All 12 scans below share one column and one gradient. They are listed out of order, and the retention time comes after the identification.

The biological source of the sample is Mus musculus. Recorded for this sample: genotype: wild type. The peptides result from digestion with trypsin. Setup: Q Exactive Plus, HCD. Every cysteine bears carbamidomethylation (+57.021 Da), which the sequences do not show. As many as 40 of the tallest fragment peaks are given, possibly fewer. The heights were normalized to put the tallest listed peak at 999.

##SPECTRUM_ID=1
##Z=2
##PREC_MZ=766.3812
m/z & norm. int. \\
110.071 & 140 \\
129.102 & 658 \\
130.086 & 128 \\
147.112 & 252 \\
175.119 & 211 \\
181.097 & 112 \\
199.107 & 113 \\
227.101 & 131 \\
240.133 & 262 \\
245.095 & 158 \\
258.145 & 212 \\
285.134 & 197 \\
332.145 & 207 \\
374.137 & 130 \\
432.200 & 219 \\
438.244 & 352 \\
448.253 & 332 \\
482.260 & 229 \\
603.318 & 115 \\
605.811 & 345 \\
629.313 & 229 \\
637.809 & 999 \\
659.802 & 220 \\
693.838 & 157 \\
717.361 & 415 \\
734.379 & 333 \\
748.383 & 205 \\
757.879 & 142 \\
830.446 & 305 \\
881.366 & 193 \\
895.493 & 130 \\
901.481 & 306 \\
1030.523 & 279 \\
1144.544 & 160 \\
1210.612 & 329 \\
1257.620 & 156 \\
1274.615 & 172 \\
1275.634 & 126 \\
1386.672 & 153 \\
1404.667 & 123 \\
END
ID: KEPM(+15.99)EALNTAQGAR
Posterior probability: 99%
Peaks accounted for: 175.119 is y1 | 240.133 is b2-H2O | 258.145 is b2 | 374.137 is int. EPM(+15.99) | 603.318 is y6 | 605.811 is y12-CH4SO^2+ | 637.809 is y12^2+ | 717.361 is y7 | 734.379 is p-CH4SO^2+ | 830.446 is y8 | 901.481 is y9 | 1030.523 is y10 | 1210.612 is y12-CH4SO | 1274.615 is y12
Recorded at 37.6 min

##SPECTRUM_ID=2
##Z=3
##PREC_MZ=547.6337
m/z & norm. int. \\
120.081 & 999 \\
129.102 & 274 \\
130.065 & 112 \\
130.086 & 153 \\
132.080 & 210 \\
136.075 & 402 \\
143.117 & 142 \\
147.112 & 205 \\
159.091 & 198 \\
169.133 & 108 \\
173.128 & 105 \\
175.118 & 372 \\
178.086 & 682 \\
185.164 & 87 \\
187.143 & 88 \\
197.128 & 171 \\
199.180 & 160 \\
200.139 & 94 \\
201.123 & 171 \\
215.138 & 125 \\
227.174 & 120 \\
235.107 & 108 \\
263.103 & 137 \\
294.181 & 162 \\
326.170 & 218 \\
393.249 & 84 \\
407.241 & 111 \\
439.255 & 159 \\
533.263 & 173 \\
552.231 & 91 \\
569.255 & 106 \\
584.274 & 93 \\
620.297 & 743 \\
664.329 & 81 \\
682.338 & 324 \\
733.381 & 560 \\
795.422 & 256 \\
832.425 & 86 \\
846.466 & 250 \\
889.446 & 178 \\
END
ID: QDPVELLLLSTQER
Posterior probability: 99%
Peaks accounted for: 175.118 is y1 | 326.170 is int. PVE | 439.255 is int. PVEL | 533.263 is y4 | 552.231 is b5-NH3 | 569.255 is b5 | 620.297 is y5 | 664.329 is b6-H2O | 682.338 is b6 | 733.381 is y6 | 795.422 is b7 | 846.466 is y7
Recorded at 149.1 min

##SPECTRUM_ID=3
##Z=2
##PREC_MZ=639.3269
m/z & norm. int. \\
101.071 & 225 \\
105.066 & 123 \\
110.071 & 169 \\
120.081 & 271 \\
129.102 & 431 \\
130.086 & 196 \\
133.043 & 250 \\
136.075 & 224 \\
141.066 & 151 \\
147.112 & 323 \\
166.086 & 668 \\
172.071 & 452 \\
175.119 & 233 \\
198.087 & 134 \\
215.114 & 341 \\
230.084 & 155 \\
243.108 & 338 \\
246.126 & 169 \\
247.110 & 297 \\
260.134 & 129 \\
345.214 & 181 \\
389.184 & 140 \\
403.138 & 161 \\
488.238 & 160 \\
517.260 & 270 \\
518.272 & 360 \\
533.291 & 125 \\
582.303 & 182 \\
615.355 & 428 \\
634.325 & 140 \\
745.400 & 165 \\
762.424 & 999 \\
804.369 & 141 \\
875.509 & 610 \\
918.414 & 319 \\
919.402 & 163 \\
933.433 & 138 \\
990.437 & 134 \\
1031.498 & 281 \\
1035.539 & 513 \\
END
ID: GGGACLFNRPTK
Posterior probability: 99%
Peaks accounted for: 120.081 is F immonium | 129.102 is y1-H2O | 130.086 is y1-NH3 | 133.043 is C(cam) immonium | 147.112 is y1 | 172.071 is b3 | 215.114 is a4 | 243.108 is b4 | 345.214 is y3 | 403.138 is b5 | 518.272 is y8^2+ | 582.303 is y10^2+ | 615.355 is y5 | 745.400 is y6-NH3 | 762.424 is y6 | 875.509 is y7 | 933.433 is b9 | 1035.539 is y8
Recorded at 48.4 min

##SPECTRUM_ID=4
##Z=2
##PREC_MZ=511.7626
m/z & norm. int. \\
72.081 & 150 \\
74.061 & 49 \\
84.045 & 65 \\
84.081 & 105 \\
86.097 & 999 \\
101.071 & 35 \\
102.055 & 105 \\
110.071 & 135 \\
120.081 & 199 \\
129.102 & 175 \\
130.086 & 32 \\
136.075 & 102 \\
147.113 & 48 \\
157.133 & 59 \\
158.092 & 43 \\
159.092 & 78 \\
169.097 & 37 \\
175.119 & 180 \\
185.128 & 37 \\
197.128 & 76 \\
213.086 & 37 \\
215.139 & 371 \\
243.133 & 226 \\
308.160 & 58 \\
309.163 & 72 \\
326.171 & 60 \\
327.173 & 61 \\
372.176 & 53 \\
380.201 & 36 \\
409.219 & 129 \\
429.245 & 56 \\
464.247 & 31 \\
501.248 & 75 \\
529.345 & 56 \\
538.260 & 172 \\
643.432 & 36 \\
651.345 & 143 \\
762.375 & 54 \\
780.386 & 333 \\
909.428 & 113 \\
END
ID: LEEIESFR
Posterior probability: 99%
Peaks accounted for: 84.045 is E-H2O immonium | 86.097 is L/I immonium | 102.055 is E immonium | 120.081 is F immonium | 158.092 is y1-NH3 | 175.119 is y1 | 215.139 is a2 | 243.133 is b2 | 372.176 is b3 | 409.219 is y3 | 538.260 is y4 | 651.345 is y5 | 762.375 is y6-H2O | 780.386 is y6 | 909.428 is y7
Recorded at 72.3 min

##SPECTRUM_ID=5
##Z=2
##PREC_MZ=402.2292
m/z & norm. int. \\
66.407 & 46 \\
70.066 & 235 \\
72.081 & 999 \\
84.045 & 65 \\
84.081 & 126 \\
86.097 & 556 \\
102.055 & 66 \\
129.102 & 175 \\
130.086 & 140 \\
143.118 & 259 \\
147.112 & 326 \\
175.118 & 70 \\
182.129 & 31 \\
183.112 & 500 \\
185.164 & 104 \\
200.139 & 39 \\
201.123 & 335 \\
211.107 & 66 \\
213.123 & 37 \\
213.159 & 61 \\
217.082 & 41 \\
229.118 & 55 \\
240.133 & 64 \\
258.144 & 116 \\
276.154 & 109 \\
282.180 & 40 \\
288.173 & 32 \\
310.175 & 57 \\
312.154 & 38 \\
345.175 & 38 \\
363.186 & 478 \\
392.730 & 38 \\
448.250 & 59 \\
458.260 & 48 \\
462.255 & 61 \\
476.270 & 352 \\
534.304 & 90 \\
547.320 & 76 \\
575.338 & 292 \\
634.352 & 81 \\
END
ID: EVVLSEK
Posterior probability: 85%
Peaks accounted for: 72.081 is V immonium | 84.045 is E-H2O immonium | 84.081 is K-NH3 immonium | 86.097 is L/I immonium | 102.055 is a1 | 129.102 is y1-H2O | 130.086 is y1-NH3 | 147.112 is y1 | 185.164 is int. VL-CO | 201.123 is a2 | 211.107 is b2-H2O | 213.159 is int. VL | 217.082 is int. SE | 229.118 is b2 | 258.144 is y2-H2O | 276.154 is y2 | 288.173 is y5^2+ | 310.175 is b3-H2O | 345.175 is y3-H2O | 363.186 is y3 | 458.260 is y4-H2O | 476.270 is y4 | 575.338 is y5
Recorded at 36.7 min

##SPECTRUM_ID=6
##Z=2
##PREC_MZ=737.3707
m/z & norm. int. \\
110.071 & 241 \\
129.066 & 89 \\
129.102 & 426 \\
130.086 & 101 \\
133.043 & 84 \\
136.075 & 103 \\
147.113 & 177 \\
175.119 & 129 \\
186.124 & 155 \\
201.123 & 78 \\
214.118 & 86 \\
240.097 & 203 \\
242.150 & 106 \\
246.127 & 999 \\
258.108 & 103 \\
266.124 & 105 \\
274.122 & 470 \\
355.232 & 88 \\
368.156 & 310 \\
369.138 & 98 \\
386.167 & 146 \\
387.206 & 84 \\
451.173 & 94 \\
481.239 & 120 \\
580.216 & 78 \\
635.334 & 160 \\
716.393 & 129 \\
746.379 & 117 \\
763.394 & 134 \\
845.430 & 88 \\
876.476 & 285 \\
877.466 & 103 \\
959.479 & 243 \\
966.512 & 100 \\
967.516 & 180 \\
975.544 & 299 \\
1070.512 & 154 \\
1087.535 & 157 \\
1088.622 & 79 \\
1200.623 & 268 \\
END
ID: CIIQNEANAEALK
Posterior probability: 99%
Peaks accounted for: 129.102 is y1-H2O | 130.086 is y1-NH3 | 133.043 is a1 | 147.113 is y1 | 242.150 is int. IQ | 246.127 is a2 | 274.122 is b2 | 355.232 is int. IIQ | 386.167 is int. EANA | 387.206 is b3 | 716.393 is y7 | 845.430 is y8 | 959.479 is y9 | 1070.512 is y10-NH3 | 1087.535 is y10 | 1200.623 is y11
Recorded at 69.9 min

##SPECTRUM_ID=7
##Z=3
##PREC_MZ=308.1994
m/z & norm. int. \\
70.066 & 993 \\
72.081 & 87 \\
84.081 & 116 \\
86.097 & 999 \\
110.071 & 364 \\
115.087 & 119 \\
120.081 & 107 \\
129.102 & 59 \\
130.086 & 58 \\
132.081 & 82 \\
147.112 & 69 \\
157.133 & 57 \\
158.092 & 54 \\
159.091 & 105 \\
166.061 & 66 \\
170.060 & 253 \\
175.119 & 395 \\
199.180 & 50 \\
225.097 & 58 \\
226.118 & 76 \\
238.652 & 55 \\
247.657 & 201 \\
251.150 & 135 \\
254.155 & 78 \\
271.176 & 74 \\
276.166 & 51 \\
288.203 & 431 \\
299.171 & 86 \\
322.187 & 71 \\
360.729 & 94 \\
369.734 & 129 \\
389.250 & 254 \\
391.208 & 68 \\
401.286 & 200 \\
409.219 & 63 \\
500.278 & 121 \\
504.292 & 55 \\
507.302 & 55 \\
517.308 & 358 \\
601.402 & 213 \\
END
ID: ALHSLLLR
Posterior probability: 99%
Peaks accounted for: 86.097 is L/I immonium | 110.071 is H immonium | 157.133 is a2 | 158.092 is y1-NH3 | 175.119 is y1 | 225.097 is int. HS | 251.150 is int. LH | 271.176 is y2-NH3 | 288.203 is y2 | 322.187 is b3 | 360.729 is y6-H2O^2+ | 369.734 is y6^2+ | 391.208 is b4-H2O | 401.286 is y3 | 409.219 is b4 | 504.292 is b5-H2O | 601.402 is y5
Recorded at 69.3 min

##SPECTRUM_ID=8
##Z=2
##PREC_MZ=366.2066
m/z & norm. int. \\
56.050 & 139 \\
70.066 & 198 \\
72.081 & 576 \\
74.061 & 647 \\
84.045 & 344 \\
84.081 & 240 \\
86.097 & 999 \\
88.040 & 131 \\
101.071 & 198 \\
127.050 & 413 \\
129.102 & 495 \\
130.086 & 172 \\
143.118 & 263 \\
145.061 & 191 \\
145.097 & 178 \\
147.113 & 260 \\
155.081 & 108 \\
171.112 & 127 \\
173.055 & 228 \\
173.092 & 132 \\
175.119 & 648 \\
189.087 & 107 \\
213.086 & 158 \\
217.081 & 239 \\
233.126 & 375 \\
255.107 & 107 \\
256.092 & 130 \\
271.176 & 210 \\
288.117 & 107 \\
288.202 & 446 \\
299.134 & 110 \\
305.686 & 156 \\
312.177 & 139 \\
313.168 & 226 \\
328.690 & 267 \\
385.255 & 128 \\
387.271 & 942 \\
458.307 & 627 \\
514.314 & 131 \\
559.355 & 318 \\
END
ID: GDTAVLR
Posterior probability: 98%
Peaks accounted for: 72.081 is V immonium | 74.061 is T immonium | 86.097 is L/I immonium | 88.040 is D immonium | 143.118 is int. AV-CO | 145.061 is a2 | 145.097 is int. TA-CO | 155.081 is int. TA-H2O | 171.112 is int. AV | 173.055 is b2 | 173.092 is int. TA | 175.119 is y1 | 189.087 is int. DT-CO | 217.081 is int. DT | 256.092 is b3-H2O | 271.176 is y2-NH3 | 288.117 is int. DTA | 288.202 is y2 | 328.690 is y6-H2O^2+ | 387.271 is y3 | 458.307 is y4 | 559.355 is y5
Recorded at 31.8 min

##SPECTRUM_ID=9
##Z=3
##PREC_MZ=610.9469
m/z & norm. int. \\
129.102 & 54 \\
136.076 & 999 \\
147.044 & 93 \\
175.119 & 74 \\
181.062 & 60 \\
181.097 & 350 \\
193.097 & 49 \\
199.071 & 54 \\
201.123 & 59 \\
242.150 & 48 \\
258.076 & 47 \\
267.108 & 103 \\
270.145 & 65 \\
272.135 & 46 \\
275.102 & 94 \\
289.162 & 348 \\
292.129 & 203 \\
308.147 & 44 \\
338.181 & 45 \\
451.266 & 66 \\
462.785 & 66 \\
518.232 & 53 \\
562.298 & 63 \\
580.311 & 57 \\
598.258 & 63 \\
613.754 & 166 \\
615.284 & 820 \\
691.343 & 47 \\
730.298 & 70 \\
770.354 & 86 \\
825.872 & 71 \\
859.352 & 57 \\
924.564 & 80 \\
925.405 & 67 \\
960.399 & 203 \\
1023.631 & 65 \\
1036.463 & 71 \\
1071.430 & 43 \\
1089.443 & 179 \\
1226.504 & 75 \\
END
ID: YQLSIHETEDPNDNR
Posterior probability: 99%
Peaks accounted for: 136.076 is Y immonium | 175.119 is y1 | 201.123 is int. LS | 242.150 is int. QL | 267.108 is int. HE | 272.135 is y2-NH3 | 275.102 is b2-NH3 | 289.162 is y2 | 292.129 is b2 | 308.147 is y5^2+ | 338.181 is int. SIH | 451.266 is int. LSIH | 518.232 is y4 | 598.258 is y5-NH3 | 613.754 is y10^2+ | 615.284 is y5 | 770.354 is y13^2+ | 825.872 is y14-NH3^2+ | 859.352 is y7 | 960.399 is y8 | 1071.430 is y9-H2O | 1089.443 is y9 | 1226.504 is y10
Recorded at 63.4 min

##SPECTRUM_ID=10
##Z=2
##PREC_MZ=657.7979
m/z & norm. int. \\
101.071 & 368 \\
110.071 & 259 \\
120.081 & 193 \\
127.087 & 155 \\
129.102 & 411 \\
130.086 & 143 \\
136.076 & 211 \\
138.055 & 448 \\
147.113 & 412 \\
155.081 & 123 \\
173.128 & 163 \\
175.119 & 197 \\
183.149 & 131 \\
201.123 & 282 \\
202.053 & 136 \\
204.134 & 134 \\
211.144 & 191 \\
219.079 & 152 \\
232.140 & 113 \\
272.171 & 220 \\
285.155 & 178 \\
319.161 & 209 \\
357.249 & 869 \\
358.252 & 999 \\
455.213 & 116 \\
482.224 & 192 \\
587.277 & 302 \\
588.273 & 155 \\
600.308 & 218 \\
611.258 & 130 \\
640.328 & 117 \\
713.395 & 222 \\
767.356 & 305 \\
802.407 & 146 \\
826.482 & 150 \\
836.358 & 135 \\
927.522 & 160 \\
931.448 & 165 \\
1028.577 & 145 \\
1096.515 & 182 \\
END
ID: AM(+15.99)DTLGVEYGDK
Posterior probability: 99%
Peaks accounted for: 129.102 is y1-H2O | 130.086 is y1-NH3 | 136.076 is Y immonium | 147.113 is y1 | 155.081 is b2-CH4SO | 219.079 is b2 | 319.161 is y3 | 482.224 is y4 | 640.328 is b7-CH4SO | 767.356 is y7 | 1096.515 is y10
Likely interfering peptide: GVQVETISPGDGR (2+, m/z 657.84): 175.119 is y1 | 232.140 is y2 | 285.155 is b3 | 588.273 is y6 | 802.407 is y8 | 931.448 is y9
Recorded at 59.2 min

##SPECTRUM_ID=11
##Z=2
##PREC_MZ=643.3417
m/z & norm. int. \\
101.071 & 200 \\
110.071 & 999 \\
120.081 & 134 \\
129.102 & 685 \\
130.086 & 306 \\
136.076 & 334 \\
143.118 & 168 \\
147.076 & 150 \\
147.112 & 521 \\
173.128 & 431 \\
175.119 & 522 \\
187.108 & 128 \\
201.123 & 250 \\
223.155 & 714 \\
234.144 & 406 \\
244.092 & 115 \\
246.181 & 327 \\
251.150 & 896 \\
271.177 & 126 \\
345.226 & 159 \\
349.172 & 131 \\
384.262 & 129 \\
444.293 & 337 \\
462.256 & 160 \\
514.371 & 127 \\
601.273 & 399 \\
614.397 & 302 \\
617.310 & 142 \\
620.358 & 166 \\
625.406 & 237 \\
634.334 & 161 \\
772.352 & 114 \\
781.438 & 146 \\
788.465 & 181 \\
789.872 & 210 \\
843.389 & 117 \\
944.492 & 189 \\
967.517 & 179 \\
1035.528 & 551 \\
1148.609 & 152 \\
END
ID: HLTSAQSVLDSK
Posterior probability: 99%
Peaks accounted for: 101.071 is Q immonium | 110.071 is H immonium | 129.102 is y1-H2O | 130.086 is y1-NH3 | 147.112 is y1 | 187.108 is int. SV | 223.155 is a2 | 234.144 is y2 | 251.150 is b2 | 349.172 is y3 | 462.256 is y4 | 634.334 is p-H2O^2+ | 1035.528 is y10 | 1148.609 is y11
Recorded at 50.4 min

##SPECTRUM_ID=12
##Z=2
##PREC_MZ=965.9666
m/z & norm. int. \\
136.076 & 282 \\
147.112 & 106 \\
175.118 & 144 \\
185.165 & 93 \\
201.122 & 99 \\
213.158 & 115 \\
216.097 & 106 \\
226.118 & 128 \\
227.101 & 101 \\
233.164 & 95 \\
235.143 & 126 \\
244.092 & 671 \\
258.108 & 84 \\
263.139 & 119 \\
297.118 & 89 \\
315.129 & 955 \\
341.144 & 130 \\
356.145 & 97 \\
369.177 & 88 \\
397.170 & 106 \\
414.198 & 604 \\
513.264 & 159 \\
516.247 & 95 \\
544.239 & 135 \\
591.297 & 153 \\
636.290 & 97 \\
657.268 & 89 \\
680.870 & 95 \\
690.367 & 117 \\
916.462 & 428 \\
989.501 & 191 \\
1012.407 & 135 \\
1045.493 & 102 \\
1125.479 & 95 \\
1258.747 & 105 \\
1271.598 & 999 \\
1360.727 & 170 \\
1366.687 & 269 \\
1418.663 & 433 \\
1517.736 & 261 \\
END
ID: NEAVVFPEEPEVSEDLK
Posterior probability: 99%
Peaks accounted for: 147.112 is y1 | 216.097 is a2 | 227.101 is int. PE | 244.092 is b2 | 297.118 is b3-H2O | 315.129 is b3 | 356.145 is int. PEE | 397.170 is b4-NH3 | 414.198 is b4 | 513.264 is b5 | 591.297 is y5 | 657.268 is int. PEVSED | 690.367 is y6 | 916.462 is y8 | 1045.493 is y9 | 1271.598 is y11 | 1418.663 is y12 | 1517.736 is y13
Recorded at 112.8 min